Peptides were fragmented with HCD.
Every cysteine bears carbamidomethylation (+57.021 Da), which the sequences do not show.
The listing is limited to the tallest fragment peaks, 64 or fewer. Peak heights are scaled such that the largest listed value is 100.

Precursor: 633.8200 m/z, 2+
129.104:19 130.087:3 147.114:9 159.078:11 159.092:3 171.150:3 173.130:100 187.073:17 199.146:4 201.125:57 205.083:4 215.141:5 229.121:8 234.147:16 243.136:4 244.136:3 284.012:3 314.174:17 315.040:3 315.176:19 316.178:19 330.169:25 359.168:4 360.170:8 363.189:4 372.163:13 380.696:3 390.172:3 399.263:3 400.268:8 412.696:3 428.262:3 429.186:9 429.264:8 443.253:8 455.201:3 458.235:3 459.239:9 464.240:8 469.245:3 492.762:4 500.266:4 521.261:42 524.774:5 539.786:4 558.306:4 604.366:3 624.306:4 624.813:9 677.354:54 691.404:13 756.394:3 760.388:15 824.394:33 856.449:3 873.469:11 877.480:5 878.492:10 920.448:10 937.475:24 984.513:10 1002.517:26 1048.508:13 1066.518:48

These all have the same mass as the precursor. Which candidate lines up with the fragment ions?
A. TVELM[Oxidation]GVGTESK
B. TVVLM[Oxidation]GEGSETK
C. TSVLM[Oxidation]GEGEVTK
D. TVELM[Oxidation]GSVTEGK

It's A: TVELM[Oxidation]GVGTESK.

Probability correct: 99%
Peak identities:
147.114  y1
234.147  y2
363.189  y3
464.240  y4
521.261  y5
677.354  y7
824.394  y8
412.696  y8++
937.475  y9
469.245  y9++
1066.518  y10
201.125  b2
330.169  b3
443.253  b4
129.104  y1-H2O
130.087  y1-NH3
760.388  y8-CH4SO
380.696  y8-CH4SO++
920.448  y9-NH3
1002.517  y10-CH4SO
1048.508  y10-H2O
173.130  a2
624.813  precursor-H2O++
159.078  internal GT
215.141  internal EL-CO
229.121  internal VE
243.136  internal EL
372.163  internal ELM[Oxidation]-H2O
390.172  internal ELM[Oxidation]